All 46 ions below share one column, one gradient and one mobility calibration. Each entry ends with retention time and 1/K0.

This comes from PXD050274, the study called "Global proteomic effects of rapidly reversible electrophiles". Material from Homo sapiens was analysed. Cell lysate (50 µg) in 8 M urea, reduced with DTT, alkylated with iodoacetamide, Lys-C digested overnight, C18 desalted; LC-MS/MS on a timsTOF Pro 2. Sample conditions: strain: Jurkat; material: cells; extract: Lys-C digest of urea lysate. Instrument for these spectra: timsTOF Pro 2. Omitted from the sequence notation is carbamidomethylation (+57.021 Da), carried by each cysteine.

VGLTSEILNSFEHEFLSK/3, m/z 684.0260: 50.5 min, 1/K0 0.934
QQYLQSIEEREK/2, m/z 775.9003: 24.4 min, 1/K0 1.056
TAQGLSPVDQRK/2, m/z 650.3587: 17.1 min, 1/K0 0.956
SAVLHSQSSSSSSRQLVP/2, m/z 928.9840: 23.1 min, 1/K0 1.110
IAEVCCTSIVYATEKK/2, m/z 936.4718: 27.5 min, 1/K0 1.188
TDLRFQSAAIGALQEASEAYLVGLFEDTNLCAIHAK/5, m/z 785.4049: 56.6 min, 1/K0 0.991
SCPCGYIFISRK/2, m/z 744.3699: 28.1 min, 1/K0 1.055
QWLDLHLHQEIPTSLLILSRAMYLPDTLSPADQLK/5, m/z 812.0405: 51.6 min, 1/K0 1.059
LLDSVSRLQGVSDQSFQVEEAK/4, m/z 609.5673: 33.4 min, 1/K0 0.895
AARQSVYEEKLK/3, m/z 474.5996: 16.7 min, 1/K0 0.790
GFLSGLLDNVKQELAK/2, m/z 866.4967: 46.9 min, 1/K0 1.173
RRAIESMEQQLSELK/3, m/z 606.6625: 29.5 min, 1/K0 0.895
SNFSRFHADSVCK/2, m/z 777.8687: 19.9 min, 1/K0 1.002
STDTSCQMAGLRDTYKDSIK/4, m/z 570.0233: 25.4 min, 1/K0 0.873
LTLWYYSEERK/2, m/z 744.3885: 32.3 min, 1/K0 1.042
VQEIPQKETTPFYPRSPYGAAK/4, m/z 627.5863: 27.0 min, 1/K0 0.934
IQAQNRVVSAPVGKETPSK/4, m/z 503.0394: 18.8 min, 1/K0 0.870
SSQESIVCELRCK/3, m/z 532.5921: 26.1 min, 1/K0 0.783
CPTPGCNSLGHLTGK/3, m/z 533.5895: 22.9 min, 1/K0 0.859
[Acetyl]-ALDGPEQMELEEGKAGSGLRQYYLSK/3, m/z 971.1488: 37.0 min, 1/K0 1.125
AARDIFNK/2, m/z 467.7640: 19.1 min, 1/K0 0.817
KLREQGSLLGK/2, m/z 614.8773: 17.6 min, 1/K0 0.929
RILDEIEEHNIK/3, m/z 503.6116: 26.7 min, 1/K0 0.825
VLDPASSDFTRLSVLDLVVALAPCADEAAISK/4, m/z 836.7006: 56.5 min, 1/K0 1.050
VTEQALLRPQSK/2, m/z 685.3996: 21.7 min, 1/K0 1.005
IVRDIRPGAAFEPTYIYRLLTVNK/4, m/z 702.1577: 41.3 min, 1/K0 0.990
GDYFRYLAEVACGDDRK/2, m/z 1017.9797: 36.1 min, 1/K0 1.181
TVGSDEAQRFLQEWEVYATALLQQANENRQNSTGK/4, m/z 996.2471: 54.7 min, 1/K0 1.146
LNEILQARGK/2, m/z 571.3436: 20.9 min, 1/K0 0.932
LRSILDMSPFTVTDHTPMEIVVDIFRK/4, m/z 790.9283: 53.2 min, 1/K0 1.014
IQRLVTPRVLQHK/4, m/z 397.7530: 21.5 min, 1/K0 0.767
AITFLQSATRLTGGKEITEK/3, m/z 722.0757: 32.8 min, 1/K0 0.987
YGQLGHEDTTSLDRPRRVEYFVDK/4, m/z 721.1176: 25.8 min, 1/K0 0.922
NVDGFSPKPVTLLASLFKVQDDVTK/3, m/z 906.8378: 47.4 min, 1/K0 1.156
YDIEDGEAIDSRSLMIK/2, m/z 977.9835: 33.6 min, 1/K0 1.242
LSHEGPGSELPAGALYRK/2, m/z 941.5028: 25.0 min, 1/K0 1.134
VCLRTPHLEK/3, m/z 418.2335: 21.0 min, 1/K0 0.765
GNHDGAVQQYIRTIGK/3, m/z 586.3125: 26.4 min, 1/K0 0.882
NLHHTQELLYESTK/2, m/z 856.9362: 22.2 min, 1/K0 1.095
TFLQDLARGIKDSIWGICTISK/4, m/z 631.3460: 51.8 min, 1/K0 0.867
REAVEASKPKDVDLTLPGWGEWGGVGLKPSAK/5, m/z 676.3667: 35.9 min, 1/K0 1.022
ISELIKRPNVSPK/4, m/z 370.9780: 21.7 min, 1/K0 0.741
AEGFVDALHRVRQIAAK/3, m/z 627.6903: 31.4 min, 1/K0 0.872
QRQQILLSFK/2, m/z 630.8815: 29.3 min, 1/K0 0.983
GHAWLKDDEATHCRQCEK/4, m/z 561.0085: 15.9 min, 1/K0 0.838
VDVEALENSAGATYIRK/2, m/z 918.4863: 31.5 min, 1/K0 1.159